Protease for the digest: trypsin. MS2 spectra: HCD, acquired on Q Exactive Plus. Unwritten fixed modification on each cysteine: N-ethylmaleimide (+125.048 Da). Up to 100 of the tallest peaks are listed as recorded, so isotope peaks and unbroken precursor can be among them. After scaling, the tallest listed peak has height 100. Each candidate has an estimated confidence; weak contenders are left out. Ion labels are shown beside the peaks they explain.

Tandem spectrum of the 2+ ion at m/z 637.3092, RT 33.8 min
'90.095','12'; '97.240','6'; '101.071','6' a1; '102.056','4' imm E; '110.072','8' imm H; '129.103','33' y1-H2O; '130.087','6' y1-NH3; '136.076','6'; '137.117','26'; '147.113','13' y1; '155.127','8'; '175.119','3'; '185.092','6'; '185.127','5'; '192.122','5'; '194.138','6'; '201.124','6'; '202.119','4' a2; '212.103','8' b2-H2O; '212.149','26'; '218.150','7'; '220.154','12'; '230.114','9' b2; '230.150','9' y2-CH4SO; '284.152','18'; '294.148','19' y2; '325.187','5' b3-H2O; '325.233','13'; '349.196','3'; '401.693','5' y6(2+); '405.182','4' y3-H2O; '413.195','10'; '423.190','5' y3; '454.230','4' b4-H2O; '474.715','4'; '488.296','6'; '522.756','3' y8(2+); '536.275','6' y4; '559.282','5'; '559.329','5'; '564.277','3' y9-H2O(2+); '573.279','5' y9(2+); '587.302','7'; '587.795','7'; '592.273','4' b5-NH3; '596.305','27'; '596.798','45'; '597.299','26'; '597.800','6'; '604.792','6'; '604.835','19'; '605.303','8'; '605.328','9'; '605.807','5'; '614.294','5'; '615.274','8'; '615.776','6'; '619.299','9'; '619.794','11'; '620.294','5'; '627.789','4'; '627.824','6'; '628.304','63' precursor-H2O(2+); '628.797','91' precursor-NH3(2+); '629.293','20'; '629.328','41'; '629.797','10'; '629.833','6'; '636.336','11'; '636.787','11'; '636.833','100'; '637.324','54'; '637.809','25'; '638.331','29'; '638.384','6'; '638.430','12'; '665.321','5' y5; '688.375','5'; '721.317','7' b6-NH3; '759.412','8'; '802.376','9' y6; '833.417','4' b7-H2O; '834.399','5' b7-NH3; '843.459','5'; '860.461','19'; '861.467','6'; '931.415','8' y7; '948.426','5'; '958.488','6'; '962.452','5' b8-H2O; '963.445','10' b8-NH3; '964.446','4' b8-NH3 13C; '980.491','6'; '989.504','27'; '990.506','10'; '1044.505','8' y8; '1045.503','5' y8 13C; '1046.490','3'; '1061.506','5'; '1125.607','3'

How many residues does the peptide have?
A total of 10 residues.

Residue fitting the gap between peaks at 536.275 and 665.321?
Taking the difference yields 129.046, in agreement with glutamate (E), residue mass 129.043.

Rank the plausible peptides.
QTIEHEIEM(ox)K
Confidence in the match: 0.99

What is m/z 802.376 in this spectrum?
At m/z 802.376: y6, corresponding to the last 6 residues (HEIEMK), charge 1+.

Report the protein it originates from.
ATPase family AAA domain-containing protein 3A homolog (bor, Q9VEX6), residues 178 to 187.

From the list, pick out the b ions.
b2.

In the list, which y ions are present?
y1, y2, y3, y4, y5, y6, y7, y8 and y9.